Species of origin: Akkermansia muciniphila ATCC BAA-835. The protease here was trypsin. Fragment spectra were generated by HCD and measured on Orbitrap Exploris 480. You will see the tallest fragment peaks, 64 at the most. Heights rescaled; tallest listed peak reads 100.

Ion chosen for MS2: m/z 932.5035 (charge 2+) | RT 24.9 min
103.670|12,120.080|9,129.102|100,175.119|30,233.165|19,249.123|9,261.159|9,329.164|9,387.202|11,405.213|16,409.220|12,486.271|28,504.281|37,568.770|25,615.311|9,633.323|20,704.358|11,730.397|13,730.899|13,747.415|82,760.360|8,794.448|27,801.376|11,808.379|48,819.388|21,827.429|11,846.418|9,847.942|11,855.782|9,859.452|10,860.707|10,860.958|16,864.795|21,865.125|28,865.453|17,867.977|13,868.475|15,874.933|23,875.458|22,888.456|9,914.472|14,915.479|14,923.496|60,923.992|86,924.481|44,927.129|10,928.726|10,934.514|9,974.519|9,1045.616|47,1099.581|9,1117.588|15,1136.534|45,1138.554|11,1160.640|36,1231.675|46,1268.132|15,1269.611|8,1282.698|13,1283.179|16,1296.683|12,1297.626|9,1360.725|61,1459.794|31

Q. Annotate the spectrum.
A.
ion	m/z
y1 +R	175.119
y3 +AY	409.220
y6 +PQI	747.415
y9 +IGK	1045.616
y10 +D	1160.640
y11 +A	1231.675
y12 +E	1360.725
y13 +V	1459.794
y13^2	730.397
y14^2 +K	794.448
y15^2 +F	867.977
b3 +EFK	405.213
b4 +V	504.281
b5 +E	633.323
b6 +A	704.358
b7 +D	819.388
b10 +IGK	1117.588
b3-18	387.202
b4-18	486.271
b5-18	615.311
b7-18	801.376
b10-18	1099.581
a2	249.123
precursor-18^2	923.496
precursor-17^2	923.992
imm(F)	120.080
y13^2 13C	730.899
y15^2 13C	868.475

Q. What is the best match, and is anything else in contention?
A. EFKVEADIGKPQIAYR
Probability correct: 0.99
Alternatives: none

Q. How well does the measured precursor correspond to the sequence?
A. Calc. m/z 932.5018, error +1.8 ppm.